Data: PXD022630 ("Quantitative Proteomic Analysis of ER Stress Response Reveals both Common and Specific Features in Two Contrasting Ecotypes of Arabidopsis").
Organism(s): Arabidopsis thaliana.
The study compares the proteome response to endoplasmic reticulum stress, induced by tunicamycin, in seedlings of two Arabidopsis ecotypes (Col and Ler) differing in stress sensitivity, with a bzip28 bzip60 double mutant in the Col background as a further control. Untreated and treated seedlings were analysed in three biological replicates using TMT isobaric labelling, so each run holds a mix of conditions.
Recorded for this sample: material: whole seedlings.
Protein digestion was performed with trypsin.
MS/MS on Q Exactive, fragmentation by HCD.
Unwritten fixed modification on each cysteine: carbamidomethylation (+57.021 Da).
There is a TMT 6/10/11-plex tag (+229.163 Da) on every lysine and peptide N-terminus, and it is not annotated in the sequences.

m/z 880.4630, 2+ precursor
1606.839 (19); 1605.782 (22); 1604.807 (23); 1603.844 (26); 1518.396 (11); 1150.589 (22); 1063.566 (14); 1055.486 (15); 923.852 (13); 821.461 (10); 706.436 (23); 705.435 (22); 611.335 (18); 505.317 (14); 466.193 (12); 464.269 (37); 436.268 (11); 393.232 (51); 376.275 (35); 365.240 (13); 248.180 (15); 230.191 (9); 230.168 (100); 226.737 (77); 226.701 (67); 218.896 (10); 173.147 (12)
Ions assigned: 230.17 (tag ion) | 365.24 (a1) | 376.28 (y1) | 393.23 (b1) | 464.27 (b2) | 505.32 (y2) | 611.34 (b3) | 705.44 (y4)
Peptide call: YAFSGGQDSIEK
ID confidence: 99%
PTMs: only the fixed ones | Calculated monoisotopic mass: 1758.9194 Da | Precursor mass error: -4.5 ppm | Explained intensity: 41% | Backbone bonds with an ion: 6 of 11 | Measured neutral mass: 1758.911 Da